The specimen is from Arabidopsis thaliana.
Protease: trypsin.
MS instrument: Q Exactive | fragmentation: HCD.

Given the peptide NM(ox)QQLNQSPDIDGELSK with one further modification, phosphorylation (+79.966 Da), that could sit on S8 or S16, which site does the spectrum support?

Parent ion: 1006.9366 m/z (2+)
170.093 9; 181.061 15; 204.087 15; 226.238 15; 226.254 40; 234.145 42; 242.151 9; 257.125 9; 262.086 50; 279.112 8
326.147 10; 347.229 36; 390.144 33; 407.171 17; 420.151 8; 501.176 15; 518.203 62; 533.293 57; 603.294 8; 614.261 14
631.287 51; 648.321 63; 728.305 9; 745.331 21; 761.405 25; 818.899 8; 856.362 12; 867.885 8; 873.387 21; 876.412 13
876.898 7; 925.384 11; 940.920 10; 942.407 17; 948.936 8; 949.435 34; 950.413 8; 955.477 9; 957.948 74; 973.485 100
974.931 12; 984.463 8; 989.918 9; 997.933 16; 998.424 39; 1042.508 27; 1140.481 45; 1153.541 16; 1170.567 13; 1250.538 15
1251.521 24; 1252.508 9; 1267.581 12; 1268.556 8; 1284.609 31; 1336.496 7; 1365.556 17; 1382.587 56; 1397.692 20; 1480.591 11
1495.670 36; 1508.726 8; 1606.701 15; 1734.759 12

Assigned site S8: NM(ox)QQLNQS(ph)PDIDGELSK. Fits S8, not S16: y(5) at 533.293, y(6) at 648.321 and y(9) at 973.485.

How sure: very strong, 99%
What each peak is: 234.145 = y(2), 347.229 = y(3), 533.293 = y(5), 648.321 = y(6), 761.405 = y(7), 973.485 = y(9), 1140.481 = y(10), 1382.587 = y(12), 1495.670 = y(13), 262.086 = b(2), 390.144 = b(3), 518.203 = b(4), 631.287 = b(5), 745.331 = b(6), 873.387 = b(7), 1365.556 = b(11), 1480.591 = b(12), 955.477 = y(9)-H2O, 1042.508 = y(10)-H3PO4, 1170.567 = y(11)-H3PO4, 1250.538 = y(11)-H2O, 1251.521 = y(11)-NH3, 1284.609 = y(12)-H3PO4, 1397.692 = y(13)-H3PO4, 1606.701 = y(14)-NH3, 1734.759 = y(15)-NH3, 867.885 = y(15)-NH3^2+, 326.147 = b(3)-CH4SO, 501.176 = b(4)-NH3, 614.261 = b(5)-NH3, 728.305 = b(6)-NH3, 856.362 = b(7)-NH3, 942.407 = b(8)-H3PO4, 1267.581 = b(11)-H3PO4, 603.294 = a(5), 957.948 = parent-H3PO4^2+, 974.931 = parent-CH4SO^2+, 997.933 = parent-H2O^2+, 998.424 = parent-NH3^2+, 242.151 = internal-QL, 257.125 = internal-QQ